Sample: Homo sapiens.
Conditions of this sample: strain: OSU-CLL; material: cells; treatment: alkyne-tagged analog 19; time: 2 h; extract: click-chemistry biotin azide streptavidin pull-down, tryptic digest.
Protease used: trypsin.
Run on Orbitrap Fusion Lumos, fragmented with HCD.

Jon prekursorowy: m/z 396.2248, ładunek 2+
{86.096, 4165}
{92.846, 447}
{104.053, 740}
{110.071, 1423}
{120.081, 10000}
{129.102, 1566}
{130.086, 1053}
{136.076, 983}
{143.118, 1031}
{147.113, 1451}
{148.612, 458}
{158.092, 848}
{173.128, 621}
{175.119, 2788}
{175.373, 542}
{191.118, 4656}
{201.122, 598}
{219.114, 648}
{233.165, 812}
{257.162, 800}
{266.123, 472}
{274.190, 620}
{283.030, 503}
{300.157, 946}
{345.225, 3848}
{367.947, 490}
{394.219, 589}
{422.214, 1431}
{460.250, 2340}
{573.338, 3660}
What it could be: {"AFLDAVR": 0.99}
PTMs: none; Precursor mass error: +1.7 ppm; Explained intensity: 70%; Backbone bonds with an ion: 5 of 6; Protein match: Protein Niban 3 (NIBAN3, Q86XR2); Residues: 241-247; Taxon: Homo sapiens; Measured neutral mass: 790.435 Da
Fragment matches:
* 86.096 = L/I immonium
* 120.081 = F immonium
* 158.092 = y1-NH3
* 175.119 = y1
* 191.118 = a2
* 219.114 = b2
* 257.162 = y2-NH3
* 274.190 = y2
* 300.157 = int(LDA)
* 345.225 = y3
* 460.250 = y4
* 573.338 = y5